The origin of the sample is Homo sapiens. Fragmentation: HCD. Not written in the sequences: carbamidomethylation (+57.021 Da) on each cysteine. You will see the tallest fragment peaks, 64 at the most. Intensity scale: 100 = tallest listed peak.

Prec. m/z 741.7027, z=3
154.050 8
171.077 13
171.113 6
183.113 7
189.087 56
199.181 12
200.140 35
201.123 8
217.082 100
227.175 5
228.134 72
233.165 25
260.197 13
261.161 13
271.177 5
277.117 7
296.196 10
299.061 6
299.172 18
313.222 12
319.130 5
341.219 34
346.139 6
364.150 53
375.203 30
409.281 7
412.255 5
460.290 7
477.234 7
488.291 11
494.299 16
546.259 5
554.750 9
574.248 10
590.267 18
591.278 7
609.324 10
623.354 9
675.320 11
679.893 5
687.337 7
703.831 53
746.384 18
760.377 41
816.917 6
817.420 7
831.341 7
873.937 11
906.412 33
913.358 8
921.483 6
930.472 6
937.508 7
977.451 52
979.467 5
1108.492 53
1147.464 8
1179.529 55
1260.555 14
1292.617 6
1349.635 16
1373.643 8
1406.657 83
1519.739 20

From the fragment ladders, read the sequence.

The precursor, m/z 741.7027 with charge state 3+, has neutral mass 2222.086 Da.

Reading the y ions from the C-terminus, with water plus a proton (19.018) as the start:
y2 260.197: +241.179 = possibly K + L/I (order not shown)
y4 494.299: +234.102 = possibly A + Y, or F + S, or H + P (order not shown)
y5 609.324: +115.025 = D
y6 746.384: +137.060 = H
y7 906.412: +160.028 = C(+57.02)
y8 977.451: +71.039 = A
y9 1108.492: +131.041 = M
y10 1179.529: +71.037 = A
y11 1292.617: +113.088 = L/I
y12 1349.635: +57.018 = G
y13 1406.657: +57.022 = G
y14 1519.739: +113.082 = L/I
Interval from the last y ion to the full peptide (MH+): 703.35 = a stretch of undetermined residues

b series, read from the N-terminus, beginning at a proton (1.007):
b2 217.082: +216.075 = possibly D + T, or E + S (order not shown)
b3 364.150: +147.068 = F
b4 477.234: +113.084 = L/I
b5 591.278: +114.044 = N

b 591.278 plus y 1519.739 differs from the neutral mass plus two protons by 113.08 = L/I

Putting the steps together: <216.075>FLNLLGGLAMACHD<234.102><241.179>. This is not a full sequence. Each L may be isoleucine.

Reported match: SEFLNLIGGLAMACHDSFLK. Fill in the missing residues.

SE accounts for the 216.075 gap (calc. 216.075).
SF accounts for the 234.102 gap (calc. 234.100).
LK accounts for the 241.179 gap (calc. 241.179).
Whole peptide: calculated 2222.086 Da, measured 2222.086.

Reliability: 99%
Peak labels: 171.113 int. IG, 189.087 a2, 199.181 int. LI-CO, 200.140 int. LN-CO, 217.082 b2, 227.175 int. LI, 228.134 int. LN, 233.165 int. FL-CO, 260.197 y2, 261.161 int. FL, 277.117 int. EF, 299.172 int. GGLA, 341.219 int. LNL, 346.139 b3-H2O, 364.150 b3, 375.203 int. FLN, 477.234 b4, 494.299 y4, 554.750 y9²⁺, 574.248 b5-NH3, 590.267 y10²⁺, 591.278 b5, 609.324 y5, 675.320 y12²⁺, 687.337 b6-NH3, 703.831 y13²⁺, 746.384 y6, 760.377 y14²⁺, 816.917 y15²⁺, 817.420 y15²⁺+i, 873.937 y16²⁺, 906.412 y7, 930.472 y17²⁺, 977.451 y8, 1108.492 y9, 1179.529 y10, 1292.617 y11, 1349.635 y12, 1406.657 y13, 1519.739 y14